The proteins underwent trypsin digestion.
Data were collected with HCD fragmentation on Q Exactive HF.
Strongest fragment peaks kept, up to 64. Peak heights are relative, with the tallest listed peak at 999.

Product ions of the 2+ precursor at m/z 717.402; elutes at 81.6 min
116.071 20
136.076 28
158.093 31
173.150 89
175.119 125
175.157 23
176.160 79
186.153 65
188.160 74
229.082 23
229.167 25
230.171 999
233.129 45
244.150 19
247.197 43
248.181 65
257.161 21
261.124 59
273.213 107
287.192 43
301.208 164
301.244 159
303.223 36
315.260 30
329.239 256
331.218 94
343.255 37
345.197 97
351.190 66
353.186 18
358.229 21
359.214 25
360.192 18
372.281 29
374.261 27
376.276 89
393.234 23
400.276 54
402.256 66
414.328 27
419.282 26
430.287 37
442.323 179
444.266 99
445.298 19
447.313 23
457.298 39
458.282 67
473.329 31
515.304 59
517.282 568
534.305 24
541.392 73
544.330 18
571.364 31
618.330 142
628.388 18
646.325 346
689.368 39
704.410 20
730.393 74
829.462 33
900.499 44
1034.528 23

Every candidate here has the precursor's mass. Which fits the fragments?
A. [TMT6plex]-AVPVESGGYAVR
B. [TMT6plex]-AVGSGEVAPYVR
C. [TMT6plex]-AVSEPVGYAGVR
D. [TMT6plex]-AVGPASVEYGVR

[TMT6plex]-AVGSGEVAPYVR, labeled B.

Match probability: 99%
Fragment ions:
ion	m/z
immonium Y	136.08
y1-NH3	158.09
y1	175.12
tag ion	230.17
y2-NH3	257.16
a1	273.21
b1	301.21
int(PYV)	360.19
a2	372.28
b2	400.28
b3	457.30
y4-NH3	517.28
y4	534.31
b4	544.33
y6	704.41
b6	730.39
b7	829.46
b8	900.50
y10	1034.53